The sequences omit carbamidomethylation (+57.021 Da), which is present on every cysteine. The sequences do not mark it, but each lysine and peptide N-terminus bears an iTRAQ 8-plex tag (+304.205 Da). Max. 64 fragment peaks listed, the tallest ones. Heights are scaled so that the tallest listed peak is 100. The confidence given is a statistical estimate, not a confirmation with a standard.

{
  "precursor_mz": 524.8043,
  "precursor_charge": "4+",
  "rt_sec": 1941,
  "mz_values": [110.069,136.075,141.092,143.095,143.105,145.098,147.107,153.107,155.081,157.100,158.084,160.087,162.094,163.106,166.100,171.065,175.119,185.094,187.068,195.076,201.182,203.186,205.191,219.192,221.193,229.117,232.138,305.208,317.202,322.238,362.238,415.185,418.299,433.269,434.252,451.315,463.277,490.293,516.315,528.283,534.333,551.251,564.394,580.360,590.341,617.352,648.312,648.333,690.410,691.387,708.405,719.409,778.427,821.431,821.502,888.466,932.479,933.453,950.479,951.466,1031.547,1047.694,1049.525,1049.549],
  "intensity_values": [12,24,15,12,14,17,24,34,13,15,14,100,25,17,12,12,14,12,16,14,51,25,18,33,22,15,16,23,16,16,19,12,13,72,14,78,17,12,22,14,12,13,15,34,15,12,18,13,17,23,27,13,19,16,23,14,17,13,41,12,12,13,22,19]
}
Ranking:
1. QTTGEEVLLIQEK, firm, 99%
Monoisotopic mass: 2095.1986 Da; Precursor error: -5.0 ppm; Matched intensity: 30%; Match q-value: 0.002; From protein: Microtubule-actin cross-linking factor 1, isoforms 6/7 (Macf1, Q69ZZ9); Position in protein: 1445-1457; Neutral mass: 2095.188 Da; Order not shown by the fragments: T2-E5, I10-Q11
Fragment ions: {"y1 +K": 451.315, "y2 +E": 580.360, "y4 +IQ": 821.502, "b1 +Q": 433.269, "b5": 821.431, "b6 +E": 950.479, "b7 +V": 1049.549, "y3-H2O": 690.410, "y3-NH3": 691.387, "b2-H2O": 516.315, "b3-H2O": 617.352, "b6-H2O": 932.479, "b6-NH3": 933.453, "b7-H2O": 1031.547, "internal GEEV": 415.185}

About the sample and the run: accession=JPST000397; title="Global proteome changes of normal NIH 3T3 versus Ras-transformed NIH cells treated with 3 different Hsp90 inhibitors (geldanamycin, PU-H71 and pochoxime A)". Sample from Mus musculus. Experimental condition: material: cultured fibroblast cells; time: 24 h treatment; medium: DMEM with 10% fetal bovine serum; mixed in run: normal NIH-3T3 and Ras-transformed NIH-3T3 cells treated with vehicle (DMSO), geldanamycin, PU-H71 or pochoxime A. Proteins were subjected to digestion with trypsin. Spectra from TripleTOF 5600.